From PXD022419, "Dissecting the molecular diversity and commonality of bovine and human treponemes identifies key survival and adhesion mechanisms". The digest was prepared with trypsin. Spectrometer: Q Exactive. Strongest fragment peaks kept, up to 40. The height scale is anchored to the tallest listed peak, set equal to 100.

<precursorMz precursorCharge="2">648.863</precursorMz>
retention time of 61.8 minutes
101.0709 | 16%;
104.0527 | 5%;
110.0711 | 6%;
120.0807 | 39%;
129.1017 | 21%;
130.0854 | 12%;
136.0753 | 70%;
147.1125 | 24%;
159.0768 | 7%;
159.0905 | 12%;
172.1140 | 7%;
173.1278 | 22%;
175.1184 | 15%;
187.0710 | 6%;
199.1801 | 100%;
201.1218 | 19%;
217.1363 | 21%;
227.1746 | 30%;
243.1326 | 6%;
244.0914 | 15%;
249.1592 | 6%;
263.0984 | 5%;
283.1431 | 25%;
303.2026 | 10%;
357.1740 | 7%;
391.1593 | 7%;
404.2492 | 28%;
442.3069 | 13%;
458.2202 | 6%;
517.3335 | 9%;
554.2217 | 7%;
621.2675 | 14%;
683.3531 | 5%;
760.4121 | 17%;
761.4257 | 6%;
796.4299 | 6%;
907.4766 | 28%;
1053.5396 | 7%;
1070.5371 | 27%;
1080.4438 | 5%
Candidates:
  IIYFDQITGVK (firm)
Modified residues: none
Formula: C62H97N13O17
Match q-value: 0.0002
Stretches of unproven order: D5-Q6, G9-V10
Peak annotations: 101.07 = Imm-Q, 120.08 = Imm-F, 129.10 = y(1)-H2O, 130.09 = y(1)-NH3, 136.08 = Imm-Y, 147.11 = y(1), 159.08 = int TG, 199.18 = a(2), 227.17 = b(2), 244.09 = int DQ, 303.20 = y(3), 357.17 = int DQI, 391.16 = int FDQ, 404.25 = y(4), 458.22 = int DQIT, 517.33 = y(5), 554.22 = int YFDQ, 760.41 = y(7), 907.48 = y(8), 1070.54 = y(9)